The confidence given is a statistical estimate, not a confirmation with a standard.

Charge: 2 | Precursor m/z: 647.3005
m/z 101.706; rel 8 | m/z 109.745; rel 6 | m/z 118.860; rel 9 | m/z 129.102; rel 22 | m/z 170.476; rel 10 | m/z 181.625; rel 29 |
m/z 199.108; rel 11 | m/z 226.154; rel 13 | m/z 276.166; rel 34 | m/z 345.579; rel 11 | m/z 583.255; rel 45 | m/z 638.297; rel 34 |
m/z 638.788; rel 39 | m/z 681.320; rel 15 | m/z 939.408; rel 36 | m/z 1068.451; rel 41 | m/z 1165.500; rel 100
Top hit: KPEEEEFETR - 99%
Bonds covered: 5 of 9
Observed mass: 1292.586 Da
Fragment annotation: 226.154 is b2 | 276.166 is y2 | 583.255 is y9^2 | 638.297 is precursor-H2O^2 | 638.788 is precursor-NH3^2 | 681.320 is y5 | 939.408 is y7 | 1068.451 is y8 | 1165.500 is y9

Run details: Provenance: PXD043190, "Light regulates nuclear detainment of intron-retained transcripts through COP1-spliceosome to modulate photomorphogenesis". This sample is of Arabidopsis thaliana origin. Sample details: genotype: DCS1 overexpression (YFP tag); treatment: immunoprecipitation bait DCS1 (YFP tag). Cleavage enzyme: trypsin. Fragmentation: HCD; instrument: Orbitrap Fusion.